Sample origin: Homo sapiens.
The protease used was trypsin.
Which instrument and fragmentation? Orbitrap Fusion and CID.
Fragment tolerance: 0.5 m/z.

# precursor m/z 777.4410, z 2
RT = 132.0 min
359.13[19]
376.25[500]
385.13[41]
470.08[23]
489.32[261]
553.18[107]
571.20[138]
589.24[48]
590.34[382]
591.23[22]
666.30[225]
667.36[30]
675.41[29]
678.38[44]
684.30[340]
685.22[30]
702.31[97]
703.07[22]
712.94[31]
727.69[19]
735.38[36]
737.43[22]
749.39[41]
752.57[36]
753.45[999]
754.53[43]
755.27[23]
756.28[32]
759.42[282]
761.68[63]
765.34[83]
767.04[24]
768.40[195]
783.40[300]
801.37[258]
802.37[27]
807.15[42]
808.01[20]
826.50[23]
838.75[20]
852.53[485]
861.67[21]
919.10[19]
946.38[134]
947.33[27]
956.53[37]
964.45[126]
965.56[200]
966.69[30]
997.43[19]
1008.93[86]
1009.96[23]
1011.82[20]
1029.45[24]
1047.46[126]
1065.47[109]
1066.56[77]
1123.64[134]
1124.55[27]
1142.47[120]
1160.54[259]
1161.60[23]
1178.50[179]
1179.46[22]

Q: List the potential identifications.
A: EGPFGTLVYTIK[TMT6plex] - 99%

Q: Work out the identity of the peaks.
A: 753.45 [y4]; 376.25 [y1]; 852.53 [y5]; 590.34 [y3]; 684.30 [b7-H2O or y10++]; 783.40 [b8-H2O]; 489.32 [y2]; 1160.54 [b11-H2O]; 801.37 [b8]; 965.56 [y6]; 768.40 [prec-H2O++]; 1178.50 [b11]; 571.20 [b6-H2O]; 1123.64 [y8]; 946.38 [b9-H2O]; 1047.46 [b10-H2O]; 964.45 [b9]; 1065.47 [b10]; 702.31 [b7]; 589.24 [b6]; 754.53 [y4 13C]; 735.38 [y4-H2O]; 712.94 [y11++]; 966.69 [y6 13C]; 1124.55 [y8 13C]; 947.33 [b9-H2O 13C]; 802.37 [b8 13C]; 1161.60 [b11-H2O 13C]; 470.08 [b5-H2O]; 1179.46 [b11 13C]; 591.23 [y3 13C]

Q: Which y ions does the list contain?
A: y1, y2, y3, y4, y5, y6, y8 and y11.

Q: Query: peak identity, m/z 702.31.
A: m/z: 702.31 | Ion: b7 | Description: the first 7 residues (EGPFGTL), charge 1+

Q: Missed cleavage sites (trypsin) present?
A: Count: 0.

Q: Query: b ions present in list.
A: b6, b7, b8, b9, b10 and b11.